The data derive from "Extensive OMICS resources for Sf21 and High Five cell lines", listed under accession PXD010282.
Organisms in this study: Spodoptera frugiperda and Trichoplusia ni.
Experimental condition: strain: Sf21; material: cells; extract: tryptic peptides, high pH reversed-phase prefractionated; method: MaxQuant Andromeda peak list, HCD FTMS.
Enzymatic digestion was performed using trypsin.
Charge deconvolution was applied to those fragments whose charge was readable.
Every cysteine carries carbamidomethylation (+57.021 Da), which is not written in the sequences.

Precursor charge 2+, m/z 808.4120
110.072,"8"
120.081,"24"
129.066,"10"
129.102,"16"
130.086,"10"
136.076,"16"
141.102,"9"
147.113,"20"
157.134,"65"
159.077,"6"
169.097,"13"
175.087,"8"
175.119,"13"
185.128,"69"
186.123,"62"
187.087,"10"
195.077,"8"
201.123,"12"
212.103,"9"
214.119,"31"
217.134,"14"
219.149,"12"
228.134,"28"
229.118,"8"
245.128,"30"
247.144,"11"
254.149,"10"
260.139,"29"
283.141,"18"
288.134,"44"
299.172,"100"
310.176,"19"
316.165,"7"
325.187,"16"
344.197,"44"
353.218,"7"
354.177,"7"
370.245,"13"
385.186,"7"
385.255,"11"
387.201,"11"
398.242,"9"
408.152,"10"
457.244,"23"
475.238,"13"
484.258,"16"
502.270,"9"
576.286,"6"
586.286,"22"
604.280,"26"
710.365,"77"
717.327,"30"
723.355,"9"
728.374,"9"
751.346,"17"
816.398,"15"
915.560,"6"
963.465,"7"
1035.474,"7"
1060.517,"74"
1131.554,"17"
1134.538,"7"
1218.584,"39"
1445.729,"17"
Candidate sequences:
1. ALNVSAPFVMEFYK (confidence 99%)
Modified residues: none | Chemical formula: C77H114N16O20S | Theoretical neutral mass: 1614.8116 Da | Mass error: -1.3 ppm | Backbone bonds with an ion: 12 of 13 | Peptide ends: one end was not made by the enzyme | Residues whose order the peaks leave open: A1-L2
Ions assigned: 299.172 -> b3+, 1060.517 -> y8+, 185.128 -> b2+, 157.134 -> a2+, 186.123 -> NV-CO internal, 344.197 -> PFV internal, 1218.584 -> y10+, 214.119 -> NV internal, 245.128 -> PF internal, 717.327 -> y5+, 228.134 -> LN internal, 604.280 -> PFVME internal, 120.081 -> imm. F, 457.244 -> y3+, 586.286 -> y4+, 147.113 -> y1+, 310.176 -> y2+, 751.346 -> PFVMEF internal, 1131.554 -> y9+, 136.076 -> imm. Y, 129.102 -> y1-H2O+, 816.398 -> y6+, 217.134 -> PF-CO internal, 370.245 -> a4+, 169.097 -> AP internal, 475.238 -> PFVM internal, 219.149 -> FV-CO internal, 247.144 -> FV internal, 130.086 -> y1-NH3+, 398.242 -> b4+, 141.102 -> AP-CO internal, 963.465 -> y7+, 316.165 -> APF internal, 159.077 -> SA internal